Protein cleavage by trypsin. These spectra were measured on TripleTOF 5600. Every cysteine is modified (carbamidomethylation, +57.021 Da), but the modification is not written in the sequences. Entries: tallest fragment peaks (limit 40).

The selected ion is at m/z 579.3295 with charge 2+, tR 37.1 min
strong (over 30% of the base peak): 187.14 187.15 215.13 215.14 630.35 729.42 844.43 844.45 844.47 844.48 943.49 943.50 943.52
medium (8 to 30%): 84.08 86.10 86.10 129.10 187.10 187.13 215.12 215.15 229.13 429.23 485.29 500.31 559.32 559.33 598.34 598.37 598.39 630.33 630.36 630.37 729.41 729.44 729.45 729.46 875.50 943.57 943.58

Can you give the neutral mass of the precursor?
1156.644 Da [(m/z − 1.00728) × 2].

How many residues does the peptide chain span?
Residues: 11.

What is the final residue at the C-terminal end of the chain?
That is arginine (R).

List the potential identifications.
TLVDVAAELAR
Confidence in the match: 0.99
Next best: none found

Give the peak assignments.
559.32 → y5
630.36 → y6
729.42 → y7
844.45 → y8
943.52 → y9
215.14 → b2
429.23 → b4
229.13 → y2-NH3
187.14 → a2
86.10 → Imm-L/I

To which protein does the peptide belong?
Oxidoreductase (Q8GMF5), residues 67 to 77.

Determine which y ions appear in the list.
y5, y6, y7, y8 and y9.

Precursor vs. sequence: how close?
The error is -0.6 ppm, given a calculated m/z of 579.3299.

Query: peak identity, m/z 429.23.
m/z 429.23 is assigned as b4, that is, the first 4 residues (TLVD), charge 1+.